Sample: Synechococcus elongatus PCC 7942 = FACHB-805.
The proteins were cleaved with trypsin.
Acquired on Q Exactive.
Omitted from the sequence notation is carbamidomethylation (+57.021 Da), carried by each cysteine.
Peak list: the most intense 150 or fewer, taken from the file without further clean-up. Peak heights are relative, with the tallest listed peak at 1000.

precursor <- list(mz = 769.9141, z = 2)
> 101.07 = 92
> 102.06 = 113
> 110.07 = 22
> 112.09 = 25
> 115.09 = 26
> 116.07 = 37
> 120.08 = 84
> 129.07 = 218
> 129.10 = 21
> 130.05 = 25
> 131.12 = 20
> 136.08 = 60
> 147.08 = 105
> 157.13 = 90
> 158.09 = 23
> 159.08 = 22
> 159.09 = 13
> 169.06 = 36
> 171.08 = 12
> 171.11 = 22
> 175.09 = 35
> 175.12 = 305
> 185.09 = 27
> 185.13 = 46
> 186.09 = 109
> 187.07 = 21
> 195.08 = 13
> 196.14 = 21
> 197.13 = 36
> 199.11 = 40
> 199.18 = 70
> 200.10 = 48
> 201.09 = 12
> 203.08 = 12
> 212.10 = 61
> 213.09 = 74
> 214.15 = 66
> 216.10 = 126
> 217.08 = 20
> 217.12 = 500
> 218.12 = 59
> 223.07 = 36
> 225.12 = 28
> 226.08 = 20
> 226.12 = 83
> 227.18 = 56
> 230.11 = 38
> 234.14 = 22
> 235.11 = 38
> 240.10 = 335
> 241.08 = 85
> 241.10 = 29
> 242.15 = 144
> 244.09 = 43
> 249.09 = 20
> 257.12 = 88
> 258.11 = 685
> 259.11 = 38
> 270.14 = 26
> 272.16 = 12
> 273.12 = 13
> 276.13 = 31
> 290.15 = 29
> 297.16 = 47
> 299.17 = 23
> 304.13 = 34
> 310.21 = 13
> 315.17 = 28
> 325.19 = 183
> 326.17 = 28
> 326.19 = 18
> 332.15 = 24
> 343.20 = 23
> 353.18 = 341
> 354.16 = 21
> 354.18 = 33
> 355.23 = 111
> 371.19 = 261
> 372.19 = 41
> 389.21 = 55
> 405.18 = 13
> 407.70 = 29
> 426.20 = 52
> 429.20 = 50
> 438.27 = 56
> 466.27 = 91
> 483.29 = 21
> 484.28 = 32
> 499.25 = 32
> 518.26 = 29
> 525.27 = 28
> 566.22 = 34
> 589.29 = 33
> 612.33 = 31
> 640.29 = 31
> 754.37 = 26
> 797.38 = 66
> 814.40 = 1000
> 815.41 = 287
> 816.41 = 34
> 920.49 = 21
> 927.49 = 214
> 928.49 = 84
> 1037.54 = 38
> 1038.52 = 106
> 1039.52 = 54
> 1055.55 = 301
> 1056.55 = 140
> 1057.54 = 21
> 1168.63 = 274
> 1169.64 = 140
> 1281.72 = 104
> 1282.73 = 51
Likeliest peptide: EQIIQIPQAEVDR
Match confidence: 99%
Competing matches: none found
Mods: none
Monoisotopic mass: 1537.8100 Da
Taxon: Synechococcus elongatus
Measured neutral mass: 1537.814 Da
Fragment assignments: imm. Q 101.07, a1 102.06, imm. R-NH3 112.09, y1-NH3 158.09, y1 175.12, internal II-CO 199.18, internal QA 200.10, internal AE 201.09, internal QI-CO 214.15, internal PQ 226.12, internal II 227.18, a2 230.11, b2-H2O 240.10, b2-NH3 241.08, b2-H2O M+1 241.10, internal QI 242.15, b2 258.11, b2 M+1 259.11, y2-NH3 273.12, y2 290.15, internal PQA 297.16, a3 343.20, b3-H2O 353.18, b3-NH3 354.16, b3-H2O M+1 354.18, internal QII 355.23, b3 371.19, b3 M+1 372.19, y3 389.21, y7++ 407.70, internal PQAE 426.20, b4-H2O 466.27, internal QIIQ 483.29, b4 484.28, y4 518.26, internal PQAEV 525.27, y5 589.29, b5 612.33, internal PQAEVD 640.29, y7-NH3 797.38, y7 814.40, y7 M+1 815.41, y7 M+2 816.41, y8 927.49, y8 M+1 928.49, y9-H2O 1037.54, y9-NH3 1038.52, y9-NH3 M+1 1039.52, y9 1055.55, y9 M+1 1056.55, y9 M+2 1057.54, y10 1168.63, y10 M+1 1169.64, y11 1281.72, y11 M+1 1282.73